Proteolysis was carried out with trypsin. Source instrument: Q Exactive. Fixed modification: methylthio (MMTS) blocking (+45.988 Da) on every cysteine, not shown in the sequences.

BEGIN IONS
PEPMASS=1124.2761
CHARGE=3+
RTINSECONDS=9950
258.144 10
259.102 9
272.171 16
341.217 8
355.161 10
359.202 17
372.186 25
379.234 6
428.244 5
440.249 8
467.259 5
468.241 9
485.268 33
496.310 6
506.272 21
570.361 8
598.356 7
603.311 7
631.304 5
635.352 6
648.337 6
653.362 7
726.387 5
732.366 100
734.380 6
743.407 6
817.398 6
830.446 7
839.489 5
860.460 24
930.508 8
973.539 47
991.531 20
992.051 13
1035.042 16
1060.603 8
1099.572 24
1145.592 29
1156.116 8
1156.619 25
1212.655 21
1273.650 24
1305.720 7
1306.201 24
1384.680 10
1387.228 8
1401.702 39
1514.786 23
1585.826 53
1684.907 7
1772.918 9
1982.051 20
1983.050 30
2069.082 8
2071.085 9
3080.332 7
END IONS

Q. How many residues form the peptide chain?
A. A total of 31 residues.

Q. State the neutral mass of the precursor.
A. 3369.806 Da = 3 × (m/z − 1.00728).

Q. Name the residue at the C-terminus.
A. R = arginine.

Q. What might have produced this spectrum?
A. LINSGLYSVLLESPLSVAIQQGDIKPEFSPR (high)

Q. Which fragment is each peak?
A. 272.171: y_2; 359.202: y_3; 506.272: y_4; 732.366: y_6; 860.460: y_7; 973.539: y_8; 1145.592: y_10; 1273.650: y_11; 1401.702: y_12; 1514.786: y_13; 1585.826: y_14; 1684.907: y_15; 1982.051: y_18; 991.531: y_18++; 2069.082: y_19; 1035.042: y_19++; 1099.572: y_20++; 1156.116: y_21++; 1212.655: y_22++; 1305.720: y_24++; 1387.228: y_25++; 341.217: b_3; 428.244: b_4; 485.268: b_5; 598.356: b_6; 1060.603: b_10; 1384.680: y_12-NH3; 467.259: b_5-H2O; 468.241: b_5-NH3; 743.407: b_7-H2O; 830.446: b_8-H2O; 570.361: a_6; 258.144: int(SGL); 259.102: int(NSG); 372.186: int(INSG); 1983.050: y_18 13C

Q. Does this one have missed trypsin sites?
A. Zero missed sites.

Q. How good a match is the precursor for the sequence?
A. Error -3.5 ppm vs. calculated m/z 1124.2801.

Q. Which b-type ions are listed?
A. b3, b4, b5, b6 and b10.

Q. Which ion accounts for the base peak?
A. The signal at m/z 732.366 corresponds to y_6, namely the last 6 residues (PEFSPR), charge 1+.